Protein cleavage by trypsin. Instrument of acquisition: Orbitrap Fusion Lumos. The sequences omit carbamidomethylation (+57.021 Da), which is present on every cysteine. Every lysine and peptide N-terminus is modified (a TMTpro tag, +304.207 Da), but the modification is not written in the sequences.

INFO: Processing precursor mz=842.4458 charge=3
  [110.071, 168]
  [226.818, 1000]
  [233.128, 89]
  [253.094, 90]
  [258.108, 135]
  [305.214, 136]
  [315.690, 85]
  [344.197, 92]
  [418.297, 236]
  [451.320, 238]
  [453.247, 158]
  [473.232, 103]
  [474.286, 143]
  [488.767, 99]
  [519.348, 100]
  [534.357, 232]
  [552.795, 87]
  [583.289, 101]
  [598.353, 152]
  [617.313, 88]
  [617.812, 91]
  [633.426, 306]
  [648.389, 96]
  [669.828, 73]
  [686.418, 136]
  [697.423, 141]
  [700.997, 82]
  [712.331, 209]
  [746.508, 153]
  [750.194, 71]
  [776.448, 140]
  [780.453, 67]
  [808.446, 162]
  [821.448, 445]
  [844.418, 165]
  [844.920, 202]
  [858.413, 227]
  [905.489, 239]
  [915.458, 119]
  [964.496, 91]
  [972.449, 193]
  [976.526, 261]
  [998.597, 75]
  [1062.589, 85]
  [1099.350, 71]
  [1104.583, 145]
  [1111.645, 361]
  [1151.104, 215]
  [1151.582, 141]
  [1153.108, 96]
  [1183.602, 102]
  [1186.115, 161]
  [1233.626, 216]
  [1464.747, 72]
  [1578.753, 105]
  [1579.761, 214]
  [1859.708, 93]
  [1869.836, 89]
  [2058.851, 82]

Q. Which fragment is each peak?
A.
- 451.32: y1+
- 598.35: y2+
- 697.42: y3+
- 474.29: y5++
- 1062.59: y6+
- 418.30: b1+
- 519.35: b2+
- 648.39: b3+
- 776.45: b4+
- 905.49: b5+
- 976.53: b6+
- 1104.58: b7+
- 1233.63: b8+
- 1578.75: b11+
- 858.41: b12++
- 964.50: b14++
- 534.36: y2-CH4SO+
- 633.43: y3-CH4SO+
- 746.51: y4-CH4SO+
- 998.60: y6-CH4SO+
- 110.07: imm. H
- 305.21: tag ion

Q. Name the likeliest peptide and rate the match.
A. ITEQEAQEMVDHLVM(ox)K
Probability: 0.99

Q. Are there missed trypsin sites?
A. No, none.

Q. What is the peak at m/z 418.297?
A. m/z 418.297 is labelled b1+, which refers to the first residue (I), charge 1+.